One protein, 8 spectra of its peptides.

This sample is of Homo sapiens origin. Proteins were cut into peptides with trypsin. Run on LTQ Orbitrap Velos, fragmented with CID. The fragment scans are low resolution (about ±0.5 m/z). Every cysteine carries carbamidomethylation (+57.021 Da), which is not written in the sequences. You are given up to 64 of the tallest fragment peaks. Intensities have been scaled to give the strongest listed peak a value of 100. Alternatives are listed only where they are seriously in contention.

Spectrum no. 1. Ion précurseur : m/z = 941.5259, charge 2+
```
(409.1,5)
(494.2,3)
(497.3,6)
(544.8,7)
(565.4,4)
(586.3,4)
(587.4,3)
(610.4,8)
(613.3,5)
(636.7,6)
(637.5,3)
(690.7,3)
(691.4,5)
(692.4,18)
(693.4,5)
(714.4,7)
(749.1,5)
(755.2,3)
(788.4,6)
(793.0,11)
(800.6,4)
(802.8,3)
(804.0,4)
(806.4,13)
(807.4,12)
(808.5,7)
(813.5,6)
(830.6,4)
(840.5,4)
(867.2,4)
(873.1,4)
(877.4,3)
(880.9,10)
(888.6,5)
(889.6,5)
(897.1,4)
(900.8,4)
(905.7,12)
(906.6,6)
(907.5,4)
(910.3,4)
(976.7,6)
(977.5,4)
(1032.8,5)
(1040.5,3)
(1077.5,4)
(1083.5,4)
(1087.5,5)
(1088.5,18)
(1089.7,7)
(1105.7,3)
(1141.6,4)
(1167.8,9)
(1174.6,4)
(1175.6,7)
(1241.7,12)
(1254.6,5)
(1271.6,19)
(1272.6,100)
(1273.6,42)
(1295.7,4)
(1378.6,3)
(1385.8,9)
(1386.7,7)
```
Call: ALIAQLPSPAIDHEQLR(+10.01)
Est. probability: 99%
Alternatives: none close
Matched peaks:
* 1272.6 = y11
* 1273.6 = y11 13C
* 1088.5 = y9
* 692.4 = y5
* 807.4 = y6
* 793.0 = y14^2 or b15^2
* 1385.8 = y12
* 610.4 = b6
* 544.8 = y9^2
* 1386.7 = y12 13C
* 1175.6 = y10
* 808.5 = y6 13C
* 497.3 = b5
* 1254.6 = y11-18

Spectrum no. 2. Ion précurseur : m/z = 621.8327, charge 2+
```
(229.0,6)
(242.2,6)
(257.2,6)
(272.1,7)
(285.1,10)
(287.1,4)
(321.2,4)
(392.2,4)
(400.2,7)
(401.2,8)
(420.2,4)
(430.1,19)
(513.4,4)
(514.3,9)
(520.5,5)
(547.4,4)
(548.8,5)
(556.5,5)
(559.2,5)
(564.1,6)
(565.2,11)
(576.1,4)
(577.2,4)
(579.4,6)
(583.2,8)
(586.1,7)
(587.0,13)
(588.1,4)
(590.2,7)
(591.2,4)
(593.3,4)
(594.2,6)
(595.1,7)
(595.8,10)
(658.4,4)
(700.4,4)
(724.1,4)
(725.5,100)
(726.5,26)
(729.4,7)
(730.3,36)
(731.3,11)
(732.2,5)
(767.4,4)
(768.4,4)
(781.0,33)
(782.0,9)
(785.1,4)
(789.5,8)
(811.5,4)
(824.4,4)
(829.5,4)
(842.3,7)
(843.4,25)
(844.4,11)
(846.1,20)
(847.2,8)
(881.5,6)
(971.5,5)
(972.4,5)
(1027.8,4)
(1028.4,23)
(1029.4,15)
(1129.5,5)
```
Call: ITGQLESLESR(+10.01)
Est. probability: 99%
Alternatives: none close
Matched peaks:
* 730.3 = y6
* 843.4 = y7
* 1028.4 = y9
* 1029.4 = y9 13C
* 731.3 = y6 13C
* 844.4 = y7 13C
* 565.2 = y10^2
* 514.3 = y4
* 401.2 = y3
* 583.2 = y5-18
* 400.2 = b4
* 729.4 = b7
* 1129.5 = y10
* 824.4 = b8-18

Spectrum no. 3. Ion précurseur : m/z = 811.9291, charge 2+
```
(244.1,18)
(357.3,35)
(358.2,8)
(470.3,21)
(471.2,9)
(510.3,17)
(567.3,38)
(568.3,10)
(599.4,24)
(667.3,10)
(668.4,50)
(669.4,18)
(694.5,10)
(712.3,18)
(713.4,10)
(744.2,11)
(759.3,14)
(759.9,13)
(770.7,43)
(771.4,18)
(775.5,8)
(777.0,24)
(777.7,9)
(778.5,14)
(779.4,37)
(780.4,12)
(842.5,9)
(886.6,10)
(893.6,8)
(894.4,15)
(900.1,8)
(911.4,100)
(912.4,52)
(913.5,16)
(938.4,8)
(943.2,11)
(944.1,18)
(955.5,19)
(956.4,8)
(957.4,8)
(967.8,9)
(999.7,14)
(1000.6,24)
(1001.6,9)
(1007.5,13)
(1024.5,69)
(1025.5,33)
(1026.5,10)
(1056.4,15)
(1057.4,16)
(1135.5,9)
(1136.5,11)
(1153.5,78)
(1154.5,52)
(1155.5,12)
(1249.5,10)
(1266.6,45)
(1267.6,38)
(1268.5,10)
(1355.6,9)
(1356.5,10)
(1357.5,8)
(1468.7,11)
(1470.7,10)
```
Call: DQIIELDQTGNQLK(+8.01)
Est. probability: 99%
Alternatives: none close
Matched peaks:
* 911.4 = y8
* 1153.5 = y10
* 1024.5 = y9
* 1154.5 = y10 13C
* 912.4 = y8 13C
* 668.4 = y6
* 1266.6 = y11
* 567.3 = y5
* 1267.6 = y11 13C
* 779.4 = y7-17
* 357.3 = b3
* 1025.5 = y9 13C
* 599.4 = b5
* 470.3 = b4
* 955.5 = b8
* 669.4 = y6 13C
* 244.1 = b2
* 712.3 = b6
* 510.3 = y4
* 1056.4 = b9
* 894.4 = y8-17
* 780.4 = y7-17 13C
* 1468.7 = b13
* 1136.5 = y10-17
* 568.3 = y5 13C
* 713.4 = b6 13C
* 1355.6 = b12
* 471.2 = b4 13C
* 938.4 = b8-17
* 956.4 = b8 13C
* 358.2 = b3 13C

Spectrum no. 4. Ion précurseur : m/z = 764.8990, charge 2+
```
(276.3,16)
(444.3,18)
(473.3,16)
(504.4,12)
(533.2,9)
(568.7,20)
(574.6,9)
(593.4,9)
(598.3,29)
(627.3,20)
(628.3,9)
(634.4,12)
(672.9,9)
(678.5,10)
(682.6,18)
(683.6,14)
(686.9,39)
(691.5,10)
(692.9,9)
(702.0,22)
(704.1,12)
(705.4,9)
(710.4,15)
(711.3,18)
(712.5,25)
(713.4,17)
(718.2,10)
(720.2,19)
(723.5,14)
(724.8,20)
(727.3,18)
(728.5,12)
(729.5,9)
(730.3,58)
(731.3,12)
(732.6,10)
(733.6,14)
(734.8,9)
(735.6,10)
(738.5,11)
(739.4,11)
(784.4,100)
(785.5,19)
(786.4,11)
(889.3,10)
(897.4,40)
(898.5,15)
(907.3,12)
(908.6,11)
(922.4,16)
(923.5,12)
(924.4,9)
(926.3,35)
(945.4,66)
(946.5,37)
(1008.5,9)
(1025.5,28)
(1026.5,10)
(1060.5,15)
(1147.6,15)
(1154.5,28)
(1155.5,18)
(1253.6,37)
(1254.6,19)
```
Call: FQVEQIGENK(+8.01)YR(+10.01)
Est. probability: 99%
Alternatives: none close
Matched peaks:
* 784.4 = y6
* 897.4 = y7
* 1253.6 = y10
* 598.3 = y4
* 1154.5 = y9
* 1025.5 = y8
* 627.3 = y10^2
* 785.5 = y6 13C
* 1254.6 = y10 13C
* 727.3 = y5
* 1155.5 = y9 13C
* 898.5 = y7 13C
* 691.5 = y11^2
* 1026.5 = y8 13C
* 1008.5 = y8-17

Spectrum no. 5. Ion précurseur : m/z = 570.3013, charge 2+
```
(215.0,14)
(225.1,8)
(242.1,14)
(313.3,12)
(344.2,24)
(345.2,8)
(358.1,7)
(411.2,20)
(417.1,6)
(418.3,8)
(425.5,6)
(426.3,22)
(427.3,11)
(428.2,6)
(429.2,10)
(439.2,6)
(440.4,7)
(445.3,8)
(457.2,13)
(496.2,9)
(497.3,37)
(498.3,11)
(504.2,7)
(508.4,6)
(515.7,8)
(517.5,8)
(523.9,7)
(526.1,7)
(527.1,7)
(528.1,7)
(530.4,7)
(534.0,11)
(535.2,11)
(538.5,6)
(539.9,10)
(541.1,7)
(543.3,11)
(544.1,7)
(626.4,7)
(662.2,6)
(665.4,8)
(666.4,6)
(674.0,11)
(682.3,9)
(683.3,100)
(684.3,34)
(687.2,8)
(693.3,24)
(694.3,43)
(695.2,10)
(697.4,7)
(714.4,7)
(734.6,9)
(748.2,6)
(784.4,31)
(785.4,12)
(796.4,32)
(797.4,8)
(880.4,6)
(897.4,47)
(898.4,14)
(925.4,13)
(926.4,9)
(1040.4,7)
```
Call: VDEIDAAIQR(+10.01)
Est. probability: 99%
Alternatives: none close
Matched peaks:
* 683.3 = y6
* 497.3 = y4
* 684.3 = y6 13C
* 796.4 = y7
* 344.2 = b3
* 426.3 = y3
* 215.0 = b2
* 457.2 = b4
* 925.4 = y8
* 498.3 = y4 13C
* 429.2 = a4
* 926.4 = y8 13C
* 665.4 = y6-18
* 797.4 = y7 13C
* 1040.4 = y9
* 714.4 = b7
* 439.2 = b4-18

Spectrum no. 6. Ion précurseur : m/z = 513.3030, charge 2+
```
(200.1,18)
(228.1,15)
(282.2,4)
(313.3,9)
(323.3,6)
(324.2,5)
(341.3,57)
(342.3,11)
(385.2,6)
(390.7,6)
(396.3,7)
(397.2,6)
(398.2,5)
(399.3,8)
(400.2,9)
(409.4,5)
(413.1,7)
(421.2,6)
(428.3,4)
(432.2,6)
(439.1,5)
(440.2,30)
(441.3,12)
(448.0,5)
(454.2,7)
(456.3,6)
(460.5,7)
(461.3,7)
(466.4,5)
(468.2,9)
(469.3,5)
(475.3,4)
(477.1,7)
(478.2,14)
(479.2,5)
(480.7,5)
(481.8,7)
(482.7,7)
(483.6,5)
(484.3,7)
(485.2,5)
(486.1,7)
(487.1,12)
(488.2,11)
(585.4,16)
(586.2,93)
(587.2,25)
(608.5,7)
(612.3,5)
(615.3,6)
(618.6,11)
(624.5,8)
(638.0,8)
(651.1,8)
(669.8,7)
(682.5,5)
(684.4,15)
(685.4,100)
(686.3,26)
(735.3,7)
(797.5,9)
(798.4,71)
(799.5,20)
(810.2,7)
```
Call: NLLVSVQSR(+10.01)
Est. probability: 98%
Alternatives: none close
Matched peaks:
* 685.4 = y6
* 586.2 = y5
* 798.4 = y7
* 341.3 = b3
* 440.2 = b4
* 686.3 = y6 13C
* 587.2 = y5 13C
* 799.5 = y7 13C
* 200.1 = a2
* 228.1 = b2
* 441.3 = b4 13C
* 313.3 = a3
* 400.2 = y3
* 456.3 = y8^2

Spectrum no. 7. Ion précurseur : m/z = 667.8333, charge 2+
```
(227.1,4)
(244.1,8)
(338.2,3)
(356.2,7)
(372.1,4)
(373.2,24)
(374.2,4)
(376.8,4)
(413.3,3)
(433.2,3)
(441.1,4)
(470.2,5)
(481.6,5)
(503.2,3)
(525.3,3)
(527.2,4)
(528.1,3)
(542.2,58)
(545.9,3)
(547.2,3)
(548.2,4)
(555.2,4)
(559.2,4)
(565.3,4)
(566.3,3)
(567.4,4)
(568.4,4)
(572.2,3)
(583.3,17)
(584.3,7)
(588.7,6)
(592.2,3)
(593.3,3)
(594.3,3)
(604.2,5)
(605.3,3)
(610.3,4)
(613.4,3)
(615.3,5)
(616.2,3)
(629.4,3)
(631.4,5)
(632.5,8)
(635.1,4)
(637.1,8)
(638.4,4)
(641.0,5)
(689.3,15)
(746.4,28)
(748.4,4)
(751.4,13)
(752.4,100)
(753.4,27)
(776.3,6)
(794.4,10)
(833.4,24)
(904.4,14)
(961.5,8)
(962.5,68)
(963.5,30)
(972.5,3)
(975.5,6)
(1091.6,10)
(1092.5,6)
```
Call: DQEPIPQNIDR(+10.01)
Est. probability: 99%
Alternatives: none close
Matched peaks:
* 752.4 = y6
* 962.5 = y8
* 963.5 = y8 13C
* 753.4 = y6 13C
* 373.2 = b3
* 583.3 = b5
* 904.4 = b8-18
* 1091.6 = y9
* 244.1 = b2
* 584.3 = b5 13C
* 356.2 = b3-17
* 1092.5 = y9 13C
* 470.2 = b4
* 227.1 = b2-17
* 374.2 = b3 13C
* 610.3 = y10^2
* 565.3 = b5-18
* 527.2 = y4
* 638.4 = y5-17
* 433.2 = y7^2
* 413.3 = y3

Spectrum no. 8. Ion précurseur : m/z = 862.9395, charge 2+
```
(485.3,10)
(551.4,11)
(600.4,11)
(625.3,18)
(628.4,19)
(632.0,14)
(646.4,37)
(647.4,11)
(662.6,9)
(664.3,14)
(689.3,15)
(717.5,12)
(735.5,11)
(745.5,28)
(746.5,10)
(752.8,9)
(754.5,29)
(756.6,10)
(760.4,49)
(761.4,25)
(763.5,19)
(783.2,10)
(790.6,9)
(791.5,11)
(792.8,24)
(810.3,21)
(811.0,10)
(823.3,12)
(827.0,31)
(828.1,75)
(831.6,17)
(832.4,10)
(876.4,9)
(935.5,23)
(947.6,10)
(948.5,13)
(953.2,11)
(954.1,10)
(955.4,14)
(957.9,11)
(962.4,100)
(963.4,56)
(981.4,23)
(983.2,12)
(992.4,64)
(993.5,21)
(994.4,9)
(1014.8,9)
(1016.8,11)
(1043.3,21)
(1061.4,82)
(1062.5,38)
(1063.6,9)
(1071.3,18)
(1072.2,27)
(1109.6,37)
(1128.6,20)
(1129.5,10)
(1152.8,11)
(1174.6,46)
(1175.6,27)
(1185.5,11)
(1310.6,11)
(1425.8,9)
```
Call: EGLDK(+8.01)LVSDANEQYK(+8.01)
Est. probability: 99%
Alternatives: none close
Matched peaks:
* 962.4 = y8
* 1061.4 = y9
* 963.4 = y8 13C
* 760.4 = y6
* 1174.6 = y10
* 1062.5 = y9 13C
* 646.4 = b6-18
* 1175.6 = y10 13C
* 761.4 = y6 13C
* 763.5 = b7
* 689.3 = y5
* 664.3 = b6
* 948.5 = b9-17
* 551.4 = b5
* 735.5 = a7
* 1310.6 = y11
* 1425.8 = y12

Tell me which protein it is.
Microtubule-actin cross-linking factor 1, isoforms 6/7 (MACF1, O94854).